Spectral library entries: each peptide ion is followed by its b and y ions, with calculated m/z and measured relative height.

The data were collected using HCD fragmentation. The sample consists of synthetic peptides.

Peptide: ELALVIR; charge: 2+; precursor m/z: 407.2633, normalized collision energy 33
175.12 -> I=100 (y1)
243.13 -> I=3 (b2)
288.20 -> I=21 (y2)
314.17 -> I=34 (b3)
387.27 -> I=96 (y3)
427.26 -> I=2 (b4)
500.36 -> I=4 (y4)
571.39 -> I=23 (y5)

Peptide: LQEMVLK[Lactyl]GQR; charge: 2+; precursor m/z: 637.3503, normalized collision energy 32
175.12 -> I=23 (y1)
242.15 -> I=69 (b2)
303.18 -> I=4 (y2)
337.20 -> I=4 (y5++)
360.20 -> I=36 (y3)
371.19 -> I=30 (b3)
386.74 -> I=1 (y6++)
486.27 -> I=1 (b8++)
502.23 -> I=10 (b4)
560.32 -> I=29 (y4)
580.81 -> I=2 (y9++)
601.30 -> I=7 (b5)
673.40 -> I=52 (y5)
772.47 -> I=40 (y6)
903.51 -> I=41 (y7)
971.52 -> I=6 (b8)
1032.55 -> I=100 (y8)
1160.61 -> I=4 (y9)

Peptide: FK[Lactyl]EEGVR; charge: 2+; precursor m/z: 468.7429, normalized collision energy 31
175.12 -> I=12 (y1)
274.19 -> I=2 (y2)
331.21 -> I=17 (y3)
348.19 -> I=22 (b2)
395.21 -> I=18 (y6++)
460.25 -> I=27 (y4)
477.23 -> I=5 (b3)
589.29 -> I=100 (y5)
606.28 -> I=1 (b4)
663.30 -> I=1 (b5)
762.37 -> I=1 (b6)
789.41 -> I=36 (y6)

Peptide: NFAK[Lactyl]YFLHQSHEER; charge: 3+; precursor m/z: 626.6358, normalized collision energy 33
175.12 -> I=34 (y1)
262.12 -> I=46 (b2)
304.16 -> I=39 (y2)
333.16 -> I=21 (b3)
433.20 -> I=16 (y3)
461.71 -> I=52 (y7++)
518.25 -> I=23 (y8++)
533.27 -> I=4 (b4)
570.26 -> I=17 (y4)
591.79 -> I=33 (y9++)
657.30 -> I=56 (y5)
673.32 -> I=78 (y10++)
773.38 -> I=74 (y11++)
785.35 -> I=75 (y6)
808.89 -> I=100 (y12++)
843.40 -> I=4 (b6)
882.43 -> I=8 (y13++)
922.41 -> I=81 (y7)
1035.50 -> I=40 (y8)
1182.57 -> I=33 (y9)
1345.63 -> I=27 (y10)

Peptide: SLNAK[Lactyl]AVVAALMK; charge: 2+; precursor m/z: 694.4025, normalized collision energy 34
147.11 -> I=21 (y1)
201.12 -> I=49 (b2)
278.15 -> I=26 (y2)
315.17 -> I=37 (b3)
386.20 -> I=53 (b4)
391.24 -> I=19 (y3)
462.27 -> I=27 (y4)
501.80 -> I=6 (y9++)
533.31 -> I=32 (y5)
586.32 -> I=4 (b5)
632.38 -> I=39 (y6)
657.36 -> I=3 (b6)
731.45 -> I=41 (y7)
802.49 -> I=100 (y8)
1002.60 -> I=50 (y9)
1073.64 -> I=30 (y10)
1187.68 -> I=20 (y11)

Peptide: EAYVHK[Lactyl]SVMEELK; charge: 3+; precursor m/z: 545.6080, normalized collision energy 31
147.11 -> I=38 (y1)
195.12 -> I=1 (y3++)
201.09 -> I=9 (b2)
260.20 -> I=50 (y2)
325.16 -> I=9 (y5++)
364.15 -> I=2 (b3)
374.70 -> I=2 (y6++)
389.24 -> I=13 (y3)
400.70 -> I=1 (b6++)
418.22 -> I=4 (y7++)
518.27 -> I=39 (y8++)
518.28 -> I=39 (y4)
586.80 -> I=65 (y9++)
636.34 -> I=20 (y10++)
649.32 -> I=100 (y5)
717.87 -> I=22 (y11++)
748.39 -> I=17 (y6)
753.39 -> I=4 (y12++)
800.39 -> I=1 (b6)
835.42 -> I=20 (y7)
887.43 -> I=1 (b7)
986.49 -> I=1 (b8)
1035.54 -> I=18 (y8)
1117.53 -> I=1 (b9)
1172.60 -> I=1 (y9)
1246.58 -> I=1 (b10)
1271.67 -> I=1 (y10)